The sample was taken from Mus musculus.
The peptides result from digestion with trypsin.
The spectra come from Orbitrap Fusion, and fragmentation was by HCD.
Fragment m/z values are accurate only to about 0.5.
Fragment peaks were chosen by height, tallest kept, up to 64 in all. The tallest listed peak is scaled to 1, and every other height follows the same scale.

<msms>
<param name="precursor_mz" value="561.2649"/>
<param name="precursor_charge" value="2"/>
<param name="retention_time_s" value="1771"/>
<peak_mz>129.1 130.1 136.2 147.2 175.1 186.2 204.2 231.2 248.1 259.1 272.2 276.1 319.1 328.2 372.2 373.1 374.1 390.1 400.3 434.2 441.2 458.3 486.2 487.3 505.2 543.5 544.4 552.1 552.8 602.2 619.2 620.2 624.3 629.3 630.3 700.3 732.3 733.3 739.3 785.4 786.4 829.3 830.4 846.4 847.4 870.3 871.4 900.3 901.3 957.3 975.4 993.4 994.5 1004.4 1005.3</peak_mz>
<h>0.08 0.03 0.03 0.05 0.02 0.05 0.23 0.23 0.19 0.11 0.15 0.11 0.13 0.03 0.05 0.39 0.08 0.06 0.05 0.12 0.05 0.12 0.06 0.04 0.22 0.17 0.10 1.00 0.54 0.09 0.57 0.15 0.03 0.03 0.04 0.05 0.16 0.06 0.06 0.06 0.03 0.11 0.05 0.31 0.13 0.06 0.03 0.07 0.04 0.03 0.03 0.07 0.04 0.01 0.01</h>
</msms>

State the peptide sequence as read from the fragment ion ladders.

In neutral form, the 2+ precursor at m/z 561.2649 has a mass of 1120.515 Da.

Here is the y series, read from the C-terminus and starting from water plus a proton (19.018):
y1 147.2: +128.2 = K/Q
y2 204.2: +57.0 = G
y3 319.1: +114.9 = D
y4 434.2: +115.1 = D
y5 505.2: +71.0 = A
y6 619.2: +114.0 = N
y7 732.3: +113.1 = L/I
y8 846.4: +114.1 = N
y9 993.4: +147.0 = F
Whole peptide (MH+) minus the last y ion: 128.1 = K/Q

Take a proton (1.007) as the start and read the b series from the N-terminus:
b2 276.1: +275.1 = a gap that could be F + K/Q, or K/Q + M(+15.99)
b3 390.1: +114.0 = N

Matched peptide: QFNINADDGK. Calculated mass: 1120.515 Da. Telling L from I or K from Q takes more than these masses.

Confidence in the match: very high
Assignments:
y1-H2O	129.1
y1	147.2
y2-H2O	186.2
y2	204.2
a2	248.1
b2-NH3	259.1
b2	276.1
y3	319.1
b3-H2O	372.2
b3-NH3	373.1
b3-NH3 isotope	374.1
b3	390.1
y4	434.2
b4-NH3	486.2
y5	505.2
precursor-H2O++	552.1
y6-NH3	602.2
y6	619.2
y6 isotope	620.2
y7	732.3
y7 isotope	733.3
b7-H2O	785.4
y8-NH3	829.3
y8-NH3 isotope	830.4
y8	846.4
y8 isotope	847.4
b8-H2O	900.3
b9-H2O	957.3
y9	993.4
y9 isotope	994.5